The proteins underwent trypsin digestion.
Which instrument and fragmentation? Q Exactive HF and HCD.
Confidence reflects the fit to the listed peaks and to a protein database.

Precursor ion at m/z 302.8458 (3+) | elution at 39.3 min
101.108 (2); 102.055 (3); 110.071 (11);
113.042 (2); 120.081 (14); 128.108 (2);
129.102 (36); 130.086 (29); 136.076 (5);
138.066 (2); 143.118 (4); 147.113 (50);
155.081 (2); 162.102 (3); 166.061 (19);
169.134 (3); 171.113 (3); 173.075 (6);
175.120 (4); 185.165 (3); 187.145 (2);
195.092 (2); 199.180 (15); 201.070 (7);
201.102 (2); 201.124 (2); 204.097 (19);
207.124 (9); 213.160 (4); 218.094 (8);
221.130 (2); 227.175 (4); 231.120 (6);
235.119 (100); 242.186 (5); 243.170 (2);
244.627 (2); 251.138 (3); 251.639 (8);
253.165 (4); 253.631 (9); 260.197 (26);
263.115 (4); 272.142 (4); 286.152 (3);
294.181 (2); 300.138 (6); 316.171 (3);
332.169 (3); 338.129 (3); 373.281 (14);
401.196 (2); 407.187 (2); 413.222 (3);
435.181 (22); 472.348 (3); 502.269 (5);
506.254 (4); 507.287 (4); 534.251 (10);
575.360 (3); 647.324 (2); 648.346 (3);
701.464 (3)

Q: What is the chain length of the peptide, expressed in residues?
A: It has 8 residues.

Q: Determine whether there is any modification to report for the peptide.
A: No, none to report.

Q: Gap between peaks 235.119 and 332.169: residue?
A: It works out to 97.050, which fits proline (P) (residue mass 97.053).

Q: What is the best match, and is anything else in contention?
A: PHPCVLLK (firm)

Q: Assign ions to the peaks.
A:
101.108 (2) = Imm-K; 102.055 (3) = ?; 110.071 (11) = Imm-H;
113.042 (2) = ?; 120.081 (14) = ?; 128.108 (2) = ?;
129.102 (36) = y1-H2O; 130.086 (29) = y1-NH3; 136.076 (5) = ?;
138.066 (2) = ?; 143.118 (4) = ?; 147.113 (50) = y1;
155.081 (2) = ?; 162.102 (3) = ?; 166.061 (19) = ?;
169.134 (3) = ?; 171.113 (3) = ?; 173.075 (6) = internal PC-CO;
175.120 (4) = ?; 185.165 (3) = internal VL-CO; 187.145 (2) = y3^2;
195.092 (2) = ?; 199.180 (15) = internal LL-CO; 201.070 (7) = internal PC;
201.102 (2) = ?; 201.124 (2) = ?; 204.097 (19) = ?;
207.124 (9) = a2; 213.160 (4) = internal VL; 218.094 (8) = b4^2;
221.130 (2) = ?; 227.175 (4) = internal LL; 231.120 (6) = ?;
235.119 (100) = b2; 242.186 (5) = y2-H2O; 243.170 (2) = y2-NH3;
244.627 (2) = ?; 251.138 (3) = ?; 251.639 (8) = ?;
253.165 (4) = ?; 253.631 (9) = ?; 260.197 (26) = y2;
263.115 (4) = ?; 272.142 (4) = ?; 286.152 (3) = ?;
294.181 (2) = ?; 300.138 (6) = internal PCV; 316.171 (3) = internal CVL;
332.169 (3) = b3; 338.129 (3) = internal HPC; 373.281 (14) = y3;
401.196 (2) = ?; 407.187 (2) = a4; 413.222 (3) = internal PCVL;
435.181 (22) = b4; 472.348 (3) = y4; 502.269 (5) = ?;
506.254 (4) = a5; 507.287 (4) = ?; 534.251 (10) = b5;
575.360 (3) = y5; 647.324 (2) = ?; 648.346 (3) = ?;
701.464 (3) = ?